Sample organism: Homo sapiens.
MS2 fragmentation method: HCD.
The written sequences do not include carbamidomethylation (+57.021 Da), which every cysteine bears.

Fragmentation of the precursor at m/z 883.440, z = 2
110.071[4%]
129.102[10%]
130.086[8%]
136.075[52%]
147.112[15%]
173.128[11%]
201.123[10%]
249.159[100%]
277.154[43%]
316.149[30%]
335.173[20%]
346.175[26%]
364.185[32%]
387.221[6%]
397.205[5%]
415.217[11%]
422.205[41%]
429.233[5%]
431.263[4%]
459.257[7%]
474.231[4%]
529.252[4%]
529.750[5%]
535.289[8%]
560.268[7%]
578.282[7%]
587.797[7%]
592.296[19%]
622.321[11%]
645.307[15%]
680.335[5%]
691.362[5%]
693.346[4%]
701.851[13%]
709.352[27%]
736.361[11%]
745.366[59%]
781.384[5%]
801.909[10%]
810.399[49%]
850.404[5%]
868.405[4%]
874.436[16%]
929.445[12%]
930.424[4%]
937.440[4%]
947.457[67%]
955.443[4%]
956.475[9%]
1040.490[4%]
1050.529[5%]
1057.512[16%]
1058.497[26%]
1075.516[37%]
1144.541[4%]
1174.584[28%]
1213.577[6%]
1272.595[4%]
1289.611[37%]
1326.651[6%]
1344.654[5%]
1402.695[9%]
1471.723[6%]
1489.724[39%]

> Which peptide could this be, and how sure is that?
YISLDVQHTSSISGMK [0.99]

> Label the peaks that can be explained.
147.11 = y(1); 335.17 = y(3); 422.21 = y(4); 535.29 = y(5); 622.32 = y(6); 709.35 = y(7); 810.40 = y(8); 947.46 = y(9); 474.23 = y(9)^2+; 1075.52 = y(10); 1174.58 = y(11); 587.80 = y(11)^2+; 1289.61 = y(12); 645.31 = y(12)^2+; 1402.70 = y(13); 701.85 = y(13)^2+; 1489.72 = y(14); 745.37 = y(14)^2+; 801.91 = y(15)^2+; 277.15 = b(2); 364.19 = b(3); 592.30 = b(5); 691.36 = b(6); 956.48 = b(8); 129.10 = y(1)-H2O; 130.09 = y(1)-NH3; 929.45 = y(9)-H2O; 930.42 = y(9)-NH3; 1058.50 = y(10)-NH3; 529.25 = y(10)-H2O^2+; 529.75 = y(10)-NH3^2+; 1272.60 = y(12)-NH3; 346.18 = b(3)-H2O; 459.26 = b(4)-H2O; 1213.58 = b(11)-H2O; 736.36 = b(14)-NH3^2+; 249.16 = a(2); 874.44 = precursor-H2O^2+; 173.13 = IS-CO internal; 201.12 = IS internal; 316.15 = SLD internal; 415.22 = SLDV internal; 429.23 = ISLD internal; 110.07 = imm. H; 136.08 = imm. Y